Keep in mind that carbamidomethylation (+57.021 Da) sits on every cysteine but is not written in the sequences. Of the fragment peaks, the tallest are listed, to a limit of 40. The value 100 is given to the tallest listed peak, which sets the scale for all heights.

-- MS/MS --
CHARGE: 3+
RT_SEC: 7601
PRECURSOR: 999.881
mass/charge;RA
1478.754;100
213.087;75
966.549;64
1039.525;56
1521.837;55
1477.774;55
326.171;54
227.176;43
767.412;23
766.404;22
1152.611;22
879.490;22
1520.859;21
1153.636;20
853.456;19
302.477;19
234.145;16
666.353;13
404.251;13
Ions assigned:
y2 +SK 234.15
y4 +GL 404.25
y7 +TFN 766.40
y8 +L 879.49
y9 +C 1039.53
y10 +L 1152.61
y13 +PDL 1477.77
b2 +IL 227.18
b8 853.46
b9 +I 966.55
b15 1520.86
int PD 213.09
int PDL 326.17
Likeliest peptide: ILFDGAVHIPTATLAPDLLCLTFNGLSK
Confidence: 90%
Molecular formula: C138H221N33O39S
Intensity explained: 68%
Bond coverage: 10 of 27
Precursor neutral mass: 2996.621 Da
Order taken from the database: F3-H8, P10-A15, P16-L18, T22-N24, G25-L26, S27-K28

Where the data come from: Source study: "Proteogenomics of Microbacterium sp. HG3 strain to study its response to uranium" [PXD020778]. The sample was prepared from Microbacterium sp. The sample: strain: HG3. Proteolytic enzyme: trypsin. Acquired on Q Exactive HF.